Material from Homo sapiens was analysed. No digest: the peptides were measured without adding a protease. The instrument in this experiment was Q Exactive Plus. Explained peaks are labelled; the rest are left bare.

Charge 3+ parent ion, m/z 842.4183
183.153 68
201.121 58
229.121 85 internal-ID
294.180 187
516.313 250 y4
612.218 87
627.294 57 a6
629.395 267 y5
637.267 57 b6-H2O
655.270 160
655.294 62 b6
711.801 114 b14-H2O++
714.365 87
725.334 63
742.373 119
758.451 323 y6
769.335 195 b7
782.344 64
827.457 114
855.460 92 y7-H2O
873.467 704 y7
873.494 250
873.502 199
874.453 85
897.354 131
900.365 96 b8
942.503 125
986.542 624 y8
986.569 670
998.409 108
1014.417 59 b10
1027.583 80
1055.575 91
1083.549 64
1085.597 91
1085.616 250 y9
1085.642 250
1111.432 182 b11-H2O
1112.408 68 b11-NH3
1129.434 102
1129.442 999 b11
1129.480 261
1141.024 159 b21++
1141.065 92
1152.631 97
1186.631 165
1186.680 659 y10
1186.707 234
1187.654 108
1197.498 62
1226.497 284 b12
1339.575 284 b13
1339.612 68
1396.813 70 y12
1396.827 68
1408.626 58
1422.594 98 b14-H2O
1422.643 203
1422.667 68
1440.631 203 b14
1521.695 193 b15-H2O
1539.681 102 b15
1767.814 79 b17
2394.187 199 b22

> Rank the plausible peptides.
MTDGLHNMGGDPITVIDEIRDLL
Reliability: 99%

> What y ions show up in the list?
y4, y5, y6, y7, y8, y9, y10 and y12.

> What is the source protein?
Complement factor B (CFB, P00751), residues 387 to 409.